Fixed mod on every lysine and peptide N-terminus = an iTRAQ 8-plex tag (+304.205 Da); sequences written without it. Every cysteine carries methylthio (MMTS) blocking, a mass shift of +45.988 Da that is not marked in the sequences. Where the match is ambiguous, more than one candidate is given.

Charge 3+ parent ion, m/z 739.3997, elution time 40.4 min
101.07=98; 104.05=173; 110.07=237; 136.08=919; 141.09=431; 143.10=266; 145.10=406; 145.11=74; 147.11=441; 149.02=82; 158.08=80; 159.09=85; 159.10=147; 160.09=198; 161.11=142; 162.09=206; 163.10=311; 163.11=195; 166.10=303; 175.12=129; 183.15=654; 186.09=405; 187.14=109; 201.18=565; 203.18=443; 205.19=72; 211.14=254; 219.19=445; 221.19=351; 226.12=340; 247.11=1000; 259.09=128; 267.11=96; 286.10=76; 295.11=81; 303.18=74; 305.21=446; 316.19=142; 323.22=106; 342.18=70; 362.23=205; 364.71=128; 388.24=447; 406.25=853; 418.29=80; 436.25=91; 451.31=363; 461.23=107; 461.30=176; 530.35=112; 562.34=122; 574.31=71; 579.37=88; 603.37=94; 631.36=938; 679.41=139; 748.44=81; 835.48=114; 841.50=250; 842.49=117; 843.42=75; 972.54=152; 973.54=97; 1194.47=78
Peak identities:
247.11: y2+
679.41: y3+
406.25: b1+
631.36: b3+
841.50: b5+
972.54: b6+
603.37: a3+
342.18: int. PIM
436.25: int. PQPI
748.44: int. DTVK
101.07: Q immonium
104.05: M immonium
136.08: Y immonium
305.21: cleaved tag
Suggested sequence: TPQPIMYSDTVKPM
Estimated confidence: 0.90
Precursor error: -3.1 ppm | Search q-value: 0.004

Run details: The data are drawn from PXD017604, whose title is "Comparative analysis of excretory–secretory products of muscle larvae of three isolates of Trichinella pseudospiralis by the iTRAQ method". The sample was taken from Trichinella pseudospiralis. The sample: material: excretory-secretory products of muscle larvae; time: muscle larva stage; isolates mixed: USA, Australia, Russia (2 channels each). The digesting enzyme was trypsin. Tandem mass spectra were obtained on Q Exactive.